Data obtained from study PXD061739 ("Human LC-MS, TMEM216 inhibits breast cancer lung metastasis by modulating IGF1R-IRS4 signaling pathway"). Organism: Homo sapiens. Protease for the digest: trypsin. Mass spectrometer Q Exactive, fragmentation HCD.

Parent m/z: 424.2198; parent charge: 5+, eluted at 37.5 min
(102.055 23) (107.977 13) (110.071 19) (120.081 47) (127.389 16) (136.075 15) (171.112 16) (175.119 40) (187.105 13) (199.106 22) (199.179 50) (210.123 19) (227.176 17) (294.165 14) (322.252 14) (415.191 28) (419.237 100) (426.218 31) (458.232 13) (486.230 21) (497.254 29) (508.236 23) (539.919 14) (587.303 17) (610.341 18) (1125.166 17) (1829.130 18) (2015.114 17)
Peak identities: y1 = 175.119 | y4 = 426.218 | y5 = 497.254 | y6 = 610.341 | b3 = 415.191 | b4 = 486.230 | a4 = 458.232 | imm E = 102.055 | imm H = 110.071
Top candidate: REEAALC(cam)HQLGELLAGHGR
Conf.: probable
Close rivals: none
Mods: carbamidomethylation on C7; Molecular formula: C88H145N31O28S; Precursor mass error: +1.4 ppm; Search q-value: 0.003; Protein match: Tonsoku-like protein (TONSL, Q96HA7); Protein positions: 24-42; Measured neutral mass: 2116.063 Da